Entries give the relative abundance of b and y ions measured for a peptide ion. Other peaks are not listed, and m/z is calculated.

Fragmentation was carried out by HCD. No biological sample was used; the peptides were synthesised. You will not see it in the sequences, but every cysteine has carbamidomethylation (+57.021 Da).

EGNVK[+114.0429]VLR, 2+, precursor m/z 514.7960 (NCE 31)
175.119(35) [y1]
187.071(3) [b2]
288.203(46) [y2]
301.114(18) [b3]
315.208(3) [y4(2+)]
364.742(12) [y5(2+)]
387.271(68) [y3]
400.183(4) [b4]
421.764(10) [y6(2+)]
450.275(4) [y7(2+)]
629.409(100) [y4]
642.321(4) [b5]
728.478(27) [y5]
842.521(11) [y6]
899.542(7) [y7]

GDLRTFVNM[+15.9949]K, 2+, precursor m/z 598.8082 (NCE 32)
147.113(20) [y1]
294.148(17) [y2]
395.216(1) [b7(2+)]
408.191(11) [y3]
442.241(6) [b4]
452.238(4) [b8(2+)]
507.260(3) [y4]
512.784(100) [y8(2+)]
525.755(3) [b9(2+)]
543.289(4) [b5]
654.328(1) [y5]
690.357(14) [b6]
755.376(3) [y6]
789.425(30) [b7]
903.468(32) [b8]
1050.504(4) [b9]

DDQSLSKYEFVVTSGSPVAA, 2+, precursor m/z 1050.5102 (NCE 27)
161.092(3) [y2]
357.213(100) [y4]
359.120(4) [b3]
444.245(9) [y5]
446.152(5) [b4]
501.267(7) [y6]
559.236(4) [b5]
588.299(11) [y7]
607.272(4) [b10(2+)]
646.268(5) [b6]
656.806(15) [b11(2+)]
689.346(26) [y8]
706.341(12) [b12(2+)]
727.880(3) [y14(2+)]
756.864(12) [b13(2+)]
788.415(16) [y9]
872.407(7) [b16(2+)]
887.483(9) [y10]
920.934(5) [b17(2+)]
937.426(6) [b8]
970.468(7) [b18(2+)]
992.997(24) [y19(2+)]
1005.986(49) [b19(2+)]
1034.552(4) [y11]
1066.469(14) [b9]
1213.537(9) [b10]
1312.606(19) [b11]
1411.674(12) [b12]

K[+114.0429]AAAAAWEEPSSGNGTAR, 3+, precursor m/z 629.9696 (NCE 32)
175.119(3) [y1]
246.156(1) [y2]
314.182(3) [b2]
347.204(1) [y3]
385.219(5) [b3]
392.709(4) [b7(2+)]
404.225(6) [y4]
423.707(35) [y9(2+)]
456.257(6) [b4]
457.230(1) [b8(2+)]
518.268(4) [y5]
527.294(10) [b5]
575.290(16) [y6]
598.331(41) [b6]
662.322(24) [y7]
749.354(30) [y8]
784.410(24) [b7]
846.406(100) [y9]
913.453(10) [b8]
975.449(13) [y10]
1042.495(8) [b9]
1104.492(5) [y11]

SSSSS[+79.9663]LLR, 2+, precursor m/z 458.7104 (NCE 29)
175.071(100) [b2]
175.119(52) [y1]
288.203(37) [y2]
328.162(7) [y5(2+)]
371.678(15) [y6(2+)]
401.287(26) [y3]
415.194(4) [y7(2+)]
568.285(25) [y4]
655.317(20) [y5]
742.349(82) [y6]
829.382(11) [y7]

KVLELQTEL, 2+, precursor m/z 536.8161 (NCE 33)
132.102(100) [y1]
228.171(10) [b2]
261.145(12) [y2]
292.194(2) [b5(2+)]
341.255(32) [b3]
356.224(24) [b6(2+)]
362.192(17) [y3]
406.747(7) [b7(2+)]
470.297(52) [b4]
490.251(6) [y4]
583.381(75) [b5]
603.335(1) [y5]
711.440(58) [b6]
812.488(43) [b7]
941.530(31) [b8]

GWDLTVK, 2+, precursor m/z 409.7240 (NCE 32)
147.113(35) [y1]
244.108(42) [b2]
246.181(32) [y2]
347.229(27) [y3]
359.135(5) [b3]
460.313(22) [y4]
575.340(100) [y5]

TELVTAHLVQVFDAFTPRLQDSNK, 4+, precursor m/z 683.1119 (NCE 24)
147.113(1) [y1]
231.098(61) [b2]
344.182(18) [b3]
348.188(4) [y3]
376.701(1) [b7(2+)]
433.243(4) [b8(2+)]
443.250(5) [b4]
479.259(2) [y8(2+)]
482.777(4) [b9(2+)]
513.591(3) [y13(3+)]
529.783(3) [y9(2+)]
546.806(14) [b10(2+)]
589.300(3) [y15(3+)]
596.340(7) [b11(2+)]
603.317(6) [y10(2+)]
638.836(12) [y11(2+)]
669.874(2) [b12(2+)]
696.349(23) [y12(2+)]
705.704(5) [y18(3+)]
727.388(2) [b13(2+)]
729.383(5) [y19(3+)]
752.394(2) [b7]
763.066(31) [y20(3+)]
769.884(29) [y13(2+)]
796.089(38) [y21(3+)]
819.418(16) [y14(2+)]
833.783(100) [y22(3+)]
865.478(3) [b8]
876.798(4) [y23(3+)]
883.447(12) [y15(2+)]
932.981(5) [y16(2+)]
964.546(5) [b9]
989.523(2) [y17(2+)]
1058.559(2) [y9]
1092.605(4) [b10]
1144.095(1) [y20(2+)]
1191.673(2) [b11]

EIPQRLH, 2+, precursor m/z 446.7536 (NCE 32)
156.077(14) [y1]
243.134(4) [b2]
269.161(1) [y2]
325.690(84) [y5(2+)]
425.262(6) [y3]
553.320(22) [y4]
624.346(2) [b5]
650.373(100) [y5]

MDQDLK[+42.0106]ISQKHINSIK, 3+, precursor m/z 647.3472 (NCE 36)
147.113(40) [y1]
247.075(41) [b2]
260.197(17) [y2]
347.229(21) [y3]
356.211(6) [y6(2+)]
375.133(15) [b3]
461.272(49) [y4]
490.160(14) [b4]
527.804(28) [y9(2+)]
574.356(41) [y5]
584.346(27) [y10(2+)]
669.399(46) [y11(2+)]
711.415(72) [y6]
725.941(37) [y12(2+)]
783.454(39) [y13(2+)]
839.510(34) [y7]
847.483(13) [y14(2+)]
904.997(23) [y15(2+)]
967.568(15) [y8]
1054.600(100) [y9]
1167.684(52) [y10]
1337.790(15) [y11]

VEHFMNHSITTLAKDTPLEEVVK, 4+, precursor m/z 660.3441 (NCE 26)
147.113(25) [y1]
229.118(50) [b2]
366.177(25) [b3]
407.239(50) [y7(2+)]
448.198(38) [b7(2+)]
491.714(75) [b8(2+)]
548.256(25) [b9(2+)]
575.619(38) [b15(3+)]
609.302(50) [b16(3+)]
627.682(12) [y17(3+)]
649.303(38) [b11(2+)]
705.845(25) [b12(2+)]
721.909(12) [y13(2+)]
741.364(38) [b13(2+)]
758.400(62) [y20(3+)]
765.376(25) [b20(3+)]
772.432(75) [y14(2+)]
804.086(50) [y21(3+)]
805.411(38) [b14(2+)]
813.472(100) [y7]
828.975(62) [y15(2+)]
872.491(62) [y16(2+)]
914.519(12) [y8]
1029.546(38) [y9]